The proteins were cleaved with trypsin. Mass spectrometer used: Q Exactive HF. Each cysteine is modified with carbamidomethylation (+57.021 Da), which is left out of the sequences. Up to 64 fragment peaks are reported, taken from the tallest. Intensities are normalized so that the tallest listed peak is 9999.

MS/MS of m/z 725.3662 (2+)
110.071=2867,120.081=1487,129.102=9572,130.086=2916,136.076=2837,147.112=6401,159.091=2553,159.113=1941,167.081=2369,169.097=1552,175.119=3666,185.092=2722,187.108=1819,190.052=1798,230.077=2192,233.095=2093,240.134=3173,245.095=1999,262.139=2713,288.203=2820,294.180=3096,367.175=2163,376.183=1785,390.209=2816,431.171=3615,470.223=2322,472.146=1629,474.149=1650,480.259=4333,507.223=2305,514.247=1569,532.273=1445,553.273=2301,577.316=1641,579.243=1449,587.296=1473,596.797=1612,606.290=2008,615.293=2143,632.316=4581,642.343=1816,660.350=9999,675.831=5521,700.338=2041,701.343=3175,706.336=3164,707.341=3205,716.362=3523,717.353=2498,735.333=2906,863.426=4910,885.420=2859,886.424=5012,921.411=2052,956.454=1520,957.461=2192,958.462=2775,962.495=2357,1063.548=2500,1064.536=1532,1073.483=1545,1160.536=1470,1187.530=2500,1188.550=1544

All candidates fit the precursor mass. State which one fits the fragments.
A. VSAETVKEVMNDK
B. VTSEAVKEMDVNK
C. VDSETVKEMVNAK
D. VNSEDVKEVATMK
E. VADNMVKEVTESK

(A)

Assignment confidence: almost certain, 99%
Identified fragments:
- y1-H2O, 129.10
- y1, 147.11
- y12^2, 675.83
- y7, 863.43
- y11^2, 632.32
- precursor-H2O^2, 716.36
- b3-H2O, 240.13
- y1-NH3, 130.09
- y6, 735.33
- y2, 262.14
- y9, 1063.55
- y8, 962.50
- b5-H2O, 470.22
- y4, 507.22
- y5, 606.29
- a2, 159.11
- b2, 187.11
- y3, 376.18
- y10^2, 596.80
- b2-H2O, 169.10
- b6, 587.30
- y9^2, 532.27